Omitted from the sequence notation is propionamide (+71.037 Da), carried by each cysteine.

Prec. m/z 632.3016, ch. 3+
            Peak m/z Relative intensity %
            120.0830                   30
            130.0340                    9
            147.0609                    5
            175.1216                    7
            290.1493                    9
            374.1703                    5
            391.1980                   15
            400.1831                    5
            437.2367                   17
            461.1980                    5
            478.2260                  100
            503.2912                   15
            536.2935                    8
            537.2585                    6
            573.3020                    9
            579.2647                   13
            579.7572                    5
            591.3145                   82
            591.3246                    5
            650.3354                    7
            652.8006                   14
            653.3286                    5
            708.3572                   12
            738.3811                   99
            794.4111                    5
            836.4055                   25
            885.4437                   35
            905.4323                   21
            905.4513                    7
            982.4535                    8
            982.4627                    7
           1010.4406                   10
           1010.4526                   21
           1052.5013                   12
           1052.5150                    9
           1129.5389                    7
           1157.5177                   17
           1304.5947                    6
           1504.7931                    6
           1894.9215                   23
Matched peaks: 175.1216 y1; 290.1493 y2; 391.1980 y3; 478.2260 y4; 591.3145 y5; 738.3811 y6; 885.4437 y7; 437.2367 b3; 536.2935 b4; 708.3572 b6; 836.4055 b7; 1010.4526 b8; 1157.5177 b9; 579.2647 b9++; 1304.5947 b10; 652.8006 b10++; 374.1703 y3-NH3; 461.1980 y4-NH3; 573.3020 y5-H2O; 982.4627 a8; 400.1831 int. VGDQ; 120.0830 immonium F
Proposed peptides:
1. WLHVGDQCFFLSTDR [99%]
Elemental formula: C86H123N23O24S
Monoisotopic mass: 1893.8832 Da
Share of listed intensity explained: 77%
Backbone bonds with an ion: 11 of 14
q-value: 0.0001
Protein: C-type lectin domain-containing protein (LOC127366840, A0A8C4DX03)
Neutral mass: 1893.883 Da
Order not fixed by the main ion series: W1-H3, G5-D6

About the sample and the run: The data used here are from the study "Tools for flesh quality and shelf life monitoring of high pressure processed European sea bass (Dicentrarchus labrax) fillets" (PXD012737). Taxonomy: Dicentrarchus labrax. Sample details: run type: pooled QC. Digestion was done with trypsin. Spectra from TripleTOF 5600.